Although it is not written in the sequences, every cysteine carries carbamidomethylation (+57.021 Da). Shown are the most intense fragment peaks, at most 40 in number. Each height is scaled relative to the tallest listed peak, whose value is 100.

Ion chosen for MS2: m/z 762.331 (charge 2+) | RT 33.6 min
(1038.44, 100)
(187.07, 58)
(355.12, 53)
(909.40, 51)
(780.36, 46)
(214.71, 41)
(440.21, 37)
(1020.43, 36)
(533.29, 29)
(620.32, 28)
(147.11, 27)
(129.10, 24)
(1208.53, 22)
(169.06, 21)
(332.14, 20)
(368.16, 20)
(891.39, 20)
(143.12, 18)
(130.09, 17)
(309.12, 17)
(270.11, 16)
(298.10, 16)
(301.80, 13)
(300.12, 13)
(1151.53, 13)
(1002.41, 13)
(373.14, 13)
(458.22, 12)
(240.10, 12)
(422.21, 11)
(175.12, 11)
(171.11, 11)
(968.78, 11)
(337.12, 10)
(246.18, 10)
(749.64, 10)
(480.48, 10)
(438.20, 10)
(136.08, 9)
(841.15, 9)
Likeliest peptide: EGEGIEECSGTEVK, 99%
Modified residues: only the fixed ones | Explained intensity: 64% | Bond coverage: 9 of 13 | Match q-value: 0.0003 | Source protein: Protein 4.1 (Epb41, P48193) | Precursor neutral mass: 1522.647 Da | Order not shown by the fragments: E1-G2, E3-G4, G10-E12
Peak assignments:
147.11 y1 +K
246.18 y2 +V
533.29 y5 +GTE
620.32 y6 +S
780.36 y7 +C
909.40 y8 +E
1038.44 y9 +E
1151.53 y10 +I
187.07 b2 +EG
373.14 b4 +EG
129.10 y1-H2O
130.09 y1-NH3
891.39 y8-H2O
1020.43 y9-H2O
169.06 b2-H2O
298.10 b3-H2O
355.12 b4-H2O
143.12 int. GI-CO
171.11 int. GI

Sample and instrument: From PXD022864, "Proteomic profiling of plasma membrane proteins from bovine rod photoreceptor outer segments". The study covers Bos taurus and Mus musculus. The sample: material: retina serial section; section number: 4. Digestion of the proteins employed trypsin. Recorded with HCD fragmentation (instrument: Q Exactive HF).